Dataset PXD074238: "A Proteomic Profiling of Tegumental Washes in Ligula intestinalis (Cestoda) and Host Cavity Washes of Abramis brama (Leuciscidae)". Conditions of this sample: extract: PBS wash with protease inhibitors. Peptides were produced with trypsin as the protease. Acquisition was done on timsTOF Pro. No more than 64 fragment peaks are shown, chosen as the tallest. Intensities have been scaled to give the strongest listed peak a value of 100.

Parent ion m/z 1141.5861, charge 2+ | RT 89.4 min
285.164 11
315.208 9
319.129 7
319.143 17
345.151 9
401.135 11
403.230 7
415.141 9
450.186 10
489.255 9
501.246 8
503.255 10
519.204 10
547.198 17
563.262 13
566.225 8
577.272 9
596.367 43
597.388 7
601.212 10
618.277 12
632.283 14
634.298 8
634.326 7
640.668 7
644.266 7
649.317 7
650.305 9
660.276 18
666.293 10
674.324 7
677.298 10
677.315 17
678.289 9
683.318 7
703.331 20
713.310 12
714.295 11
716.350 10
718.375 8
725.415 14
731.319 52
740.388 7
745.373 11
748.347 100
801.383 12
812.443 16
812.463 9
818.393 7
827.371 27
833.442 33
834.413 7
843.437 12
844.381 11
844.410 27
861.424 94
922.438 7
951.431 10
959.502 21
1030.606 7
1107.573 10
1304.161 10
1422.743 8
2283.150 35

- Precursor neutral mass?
  2281.158 Da = 2 × (m/z − 1.00728).

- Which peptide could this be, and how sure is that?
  {"NGFMNLALPFFAFSEPIAAPK": "near certain"}

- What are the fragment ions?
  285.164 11 ?
315.208 9 y(3)
319.129 7 ?
319.143 17 b(3)
345.151 9 ?
401.135 11 ?
403.230 7 ?
415.141 9 ?
450.186 10 b(4)
489.255 9 ?
501.246 8 ?
503.255 10 ?
519.204 10 ?
547.198 17 b(5)-NH3
563.262 13 ?
566.225 8 ?
577.272 9 ?
596.367 43 y(6)
597.388 7 ?
601.212 10 ?
618.277 12 ?
632.283 14 ?
634.298 8 ?
634.326 7 ?
640.668 7 ?
644.266 7 ?
649.317 7 a(6)
650.305 9 ?
660.276 18 b(6)-NH3
666.293 10 ?
674.324 7 ?
677.298 10 ?
677.315 17 b(6)
678.289 9 ?
683.318 7 ?
703.331 20 ?
713.310 12 ?
714.295 11 ?
716.350 10 ?
718.375 8 ?
725.415 14 y(7)
731.319 52 b(7)-NH3
740.388 7 ?
745.373 11 ?
748.347 100 b(7)
801.383 12 ?
812.443 16 y(8)
812.463 9 ?
818.393 7 ?
827.371 27 ?
833.442 33 ?
834.413 7 ?
843.437 12 ?
844.381 11 ?
844.410 27 b(8)-NH3
861.424 94 b(8)
922.438 7 ?
951.431 10 ?
959.502 21 y(9)
1030.606 7 ?
1107.573 10 ?
1304.161 10 ?
1422.743 8 ?
2283.150 35 ?

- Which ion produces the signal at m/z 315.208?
  m/z 315.208 is y(3): the last 3 residues (APK), charge 1+.

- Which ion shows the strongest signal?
  Identity of m/z 748.347: b(7) - the first 7 residues (NGFMNLA), charge 1+.